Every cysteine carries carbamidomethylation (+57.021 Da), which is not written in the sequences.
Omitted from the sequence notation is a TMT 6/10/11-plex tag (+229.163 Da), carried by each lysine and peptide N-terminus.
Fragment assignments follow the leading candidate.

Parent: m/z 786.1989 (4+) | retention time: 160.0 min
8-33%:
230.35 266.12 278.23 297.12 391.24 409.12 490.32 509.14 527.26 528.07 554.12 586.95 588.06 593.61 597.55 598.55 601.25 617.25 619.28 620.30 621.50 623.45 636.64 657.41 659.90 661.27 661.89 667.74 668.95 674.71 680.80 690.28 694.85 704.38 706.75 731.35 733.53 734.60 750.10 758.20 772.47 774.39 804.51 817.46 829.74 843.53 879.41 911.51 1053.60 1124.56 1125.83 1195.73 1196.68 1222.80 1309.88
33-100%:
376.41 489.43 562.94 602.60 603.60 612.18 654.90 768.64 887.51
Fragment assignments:
- 376.41: y1
- 489.43: y2
- 602.60: y3
- 829.74: y5
- 1125.83: y8
- 1222.80: y9
- 612.18: y9++
- 1309.88: y10
- 1053.60: b9
- 1124.56: b10
- 562.94: b10++
- 1195.73: b11
- 654.90: b12++
- 768.64: b14++
- 490.32: y2 iso1
- 1196.68: b11 iso1
Peptide candidates:
1. GFGGAM[+15.9949]TDAAALNILALSPPAQNLLLK, probability 0.90
Mods: oxidation on M6; Elemental formula: C136[13C]8H239N33[15N]2O40S; Theoretical neutral mass: 3140.7673 Da; Explained intensity: 36%; Bond coverage: 12 of 26; Source protein: Lysosomal acid glucosylceramidase (GBA1, P04062); Residues: 119-145; Protein's organism: Homo sapiens

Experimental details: The specimen is from Homo sapiens. Digestion of the proteins employed trypsin. Measured on Orbitrap Fusion (HCD). Low-resolution MS/MS; allow 0.5 m/z on fragment masses.